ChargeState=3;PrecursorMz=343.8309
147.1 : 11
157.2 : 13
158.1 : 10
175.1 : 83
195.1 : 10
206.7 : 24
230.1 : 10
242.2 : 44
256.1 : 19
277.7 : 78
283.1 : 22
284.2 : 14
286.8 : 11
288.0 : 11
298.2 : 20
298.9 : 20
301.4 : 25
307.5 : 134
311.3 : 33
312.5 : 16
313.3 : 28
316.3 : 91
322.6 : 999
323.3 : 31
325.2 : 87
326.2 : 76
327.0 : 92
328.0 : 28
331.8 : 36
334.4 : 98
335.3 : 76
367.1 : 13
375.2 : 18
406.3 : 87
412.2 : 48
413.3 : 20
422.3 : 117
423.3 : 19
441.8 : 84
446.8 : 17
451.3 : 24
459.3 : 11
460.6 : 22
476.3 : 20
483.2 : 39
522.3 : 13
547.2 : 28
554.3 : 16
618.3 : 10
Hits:
1. M[Oxidation]ADAAAAAGHK (0.99)
PTMs: oxidation on M1
Molecular formula: C41H68N14O15S
Mass error: -0.1 ppm
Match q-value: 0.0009
Peak labels: 412.2 = y4 | 206.7 = y4²⁺ | 483.2 = y5 | 242.2 = y5²⁺ | 277.7 = y6²⁺ | 313.3 = y7²⁺ | 406.3 = y9²⁺ | 441.8 = y10²⁺ | 476.3 = b5 | 547.2 = b6 | 323.3 = y3-H2O

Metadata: For digestion, trypsin was used. The instrument was LTQ Orbitrap Velos, and the fragmentation method was CID. Fragment m/z values are accurate only to about 0.5.